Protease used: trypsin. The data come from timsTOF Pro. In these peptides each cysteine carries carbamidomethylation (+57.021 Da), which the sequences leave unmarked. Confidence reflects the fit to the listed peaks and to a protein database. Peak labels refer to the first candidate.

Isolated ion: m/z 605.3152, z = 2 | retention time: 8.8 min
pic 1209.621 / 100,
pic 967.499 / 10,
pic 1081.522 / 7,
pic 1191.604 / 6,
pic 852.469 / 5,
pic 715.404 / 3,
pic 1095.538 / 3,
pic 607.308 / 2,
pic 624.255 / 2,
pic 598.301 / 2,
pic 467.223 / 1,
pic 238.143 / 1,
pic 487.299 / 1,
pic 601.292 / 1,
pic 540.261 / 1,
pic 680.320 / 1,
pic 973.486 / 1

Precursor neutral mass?
1208.616 Da, found by subtracting 1.00728 from the m/z and multiplying the difference by 2.

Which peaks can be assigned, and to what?
1209.621 (prec); 967.499 (y8); 852.469 (y7); 715.404 (y6); 624.255 (b5); 487.299 (y4); 540.261 (y9-17^2+)

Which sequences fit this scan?
LEDHEVRPSK, probability 99%

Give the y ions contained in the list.
y4, y6, y7 and y8.

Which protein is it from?
Ribosomal RNA small subunit methyltransferase A (rsmA, B2UR67), residues 10 to 19.